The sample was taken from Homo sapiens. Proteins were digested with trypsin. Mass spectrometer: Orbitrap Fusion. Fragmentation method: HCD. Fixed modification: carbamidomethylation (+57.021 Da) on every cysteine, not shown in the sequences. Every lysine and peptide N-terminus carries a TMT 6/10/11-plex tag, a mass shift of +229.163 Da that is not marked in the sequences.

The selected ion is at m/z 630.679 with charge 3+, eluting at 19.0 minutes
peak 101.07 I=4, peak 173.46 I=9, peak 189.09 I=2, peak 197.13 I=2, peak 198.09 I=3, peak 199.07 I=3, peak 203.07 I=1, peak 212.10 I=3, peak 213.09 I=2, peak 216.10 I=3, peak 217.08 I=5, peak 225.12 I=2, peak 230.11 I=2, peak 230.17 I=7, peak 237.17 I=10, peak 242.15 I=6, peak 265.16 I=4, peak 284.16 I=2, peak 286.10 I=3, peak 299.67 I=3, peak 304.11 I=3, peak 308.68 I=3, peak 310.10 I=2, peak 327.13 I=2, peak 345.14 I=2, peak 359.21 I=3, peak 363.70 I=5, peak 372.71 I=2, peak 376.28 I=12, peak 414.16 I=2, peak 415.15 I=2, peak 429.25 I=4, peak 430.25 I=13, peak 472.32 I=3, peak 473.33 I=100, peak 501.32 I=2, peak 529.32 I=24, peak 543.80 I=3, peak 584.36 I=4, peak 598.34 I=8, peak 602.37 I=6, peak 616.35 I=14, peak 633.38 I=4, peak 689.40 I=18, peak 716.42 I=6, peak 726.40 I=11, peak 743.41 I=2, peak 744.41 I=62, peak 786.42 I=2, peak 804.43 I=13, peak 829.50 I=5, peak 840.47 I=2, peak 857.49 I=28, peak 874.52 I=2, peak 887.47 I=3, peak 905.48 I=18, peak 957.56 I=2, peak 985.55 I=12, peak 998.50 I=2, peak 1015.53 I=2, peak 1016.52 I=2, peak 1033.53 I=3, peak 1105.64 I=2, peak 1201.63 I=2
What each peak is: 376.28 y1 | 473.33 y2 | 237.17 y2++ | 602.37 y3 | 689.40 y4 | 804.43 y5 | 905.48 y6 | 1033.53 y7 | 359.21 b1 | 430.25 b2 | 529.32 b3 | 616.35 b4 | 744.41 b5 | 857.49 b6 | 985.55 b7 | 1201.63 b9 | 584.36 y3-H2O | 786.42 y5-H2O | 887.47 y6-H2O | 1015.53 y7-H2O | 598.34 b4-H2O | 726.40 b5-H2O | 840.47 b6-NH3 | 501.32 a3 | 716.42 a5 | 829.50 a6 | 957.56 a7 | 189.09 internal-TD-CO | 198.09 internal-SQ-H2O | 199.07 internal-TD-H2O | 203.07 internal-DS | 212.10 internal-QT-H2O | 216.10 internal-SQ | 217.08 internal-TD | 230.11 internal-QT | 242.15 internal-QL | 286.10 internal-TDS-H2O | 304.11 internal-TDS | 327.13 internal-QTD-H2O | 345.14 internal-QTD | 101.07 imm(Q) | 230.17 cleaved tag
Ranking:
1. EAVSQLQTDSEPK	0.99
PTMs: only the fixed ones
Calculated monoisotopic mass: 1889.0148 Da
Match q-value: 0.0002
Source protein: Acrosin-binding protein (ACRBP, Q8NEB7)